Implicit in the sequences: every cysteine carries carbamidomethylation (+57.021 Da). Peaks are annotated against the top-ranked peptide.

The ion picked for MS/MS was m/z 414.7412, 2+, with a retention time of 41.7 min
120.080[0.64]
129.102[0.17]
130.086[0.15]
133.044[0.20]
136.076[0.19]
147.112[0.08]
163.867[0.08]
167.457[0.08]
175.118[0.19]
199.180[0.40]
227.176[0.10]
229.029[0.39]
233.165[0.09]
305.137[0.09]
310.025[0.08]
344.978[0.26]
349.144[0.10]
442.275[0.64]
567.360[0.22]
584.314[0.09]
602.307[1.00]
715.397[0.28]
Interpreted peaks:
- 175.12: y1 +R
- 442.28: y4 +PGL
- 602.31: y5 +C
- 715.40: y6 +I
- 227.18: b2 +II
- 199.18: a2
- 133.04: imm(C(cam))
Putative IDs:
#1 IICPGLR (confidence 95%)
Elemental formula: C36H65N11O9S; Calculated monoisotopic mass: 827.4687 Da; Backbone bonds with an ion: 4 of 6; Stretches of unproven order: P4-L6

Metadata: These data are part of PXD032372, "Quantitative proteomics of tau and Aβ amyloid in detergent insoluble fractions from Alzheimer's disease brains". The specimen is from Homo sapiens. Sample details: material: frontal cortex; clinical group: Alzheimer's disease. Enzymatic digestion was performed using trypsin. Instrument = Orbitrap Eclipse; fragmentation = HCD.